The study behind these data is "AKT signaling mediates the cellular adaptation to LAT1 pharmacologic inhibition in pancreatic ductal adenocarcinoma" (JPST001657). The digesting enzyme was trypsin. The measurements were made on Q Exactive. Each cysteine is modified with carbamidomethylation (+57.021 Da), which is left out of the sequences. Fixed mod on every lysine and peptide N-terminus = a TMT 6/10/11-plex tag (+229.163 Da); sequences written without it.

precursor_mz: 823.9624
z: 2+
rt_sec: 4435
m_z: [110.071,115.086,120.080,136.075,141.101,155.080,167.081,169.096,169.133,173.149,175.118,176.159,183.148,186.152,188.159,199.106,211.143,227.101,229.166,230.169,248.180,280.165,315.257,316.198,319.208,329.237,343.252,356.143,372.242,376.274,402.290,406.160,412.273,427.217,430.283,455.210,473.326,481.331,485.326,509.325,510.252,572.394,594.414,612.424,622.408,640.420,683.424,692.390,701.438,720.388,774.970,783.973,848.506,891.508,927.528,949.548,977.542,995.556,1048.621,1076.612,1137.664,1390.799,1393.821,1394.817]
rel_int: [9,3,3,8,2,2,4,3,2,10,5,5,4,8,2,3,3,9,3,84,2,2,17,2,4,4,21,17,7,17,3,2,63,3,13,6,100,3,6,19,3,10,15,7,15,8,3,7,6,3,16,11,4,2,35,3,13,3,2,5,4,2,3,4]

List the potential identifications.
LS(ph)PIPEEVPK (secure, 99%)

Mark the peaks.
- y2, 473.33
- whole tag, 230.17
- b2-H3PO4, 412.27
- y6, 927.53
- b1, 343.25
- b3-H3PO4, 509.33
- int PEE, 356.14
- a1, 315.26
- y1, 376.27
- prec-H3PO4^2+, 774.97
- b4-H3PO4, 622.41
- b7-H3PO4, 977.54
- y3, 572.39
- int PE, 227.10
- a4, 692.39
- y4, 701.44
- int PEEV, 455.21
- b8-H3PO4, 1076.61
- b6-H3PO4, 848.51
- y8, 1137.66
- int PI-CO, 183.15
- b2, 510.25
- int PE-CO, 199.11
- b4, 720.39
- int PI, 211.14
- y4-H2O, 683.42

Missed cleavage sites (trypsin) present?
None.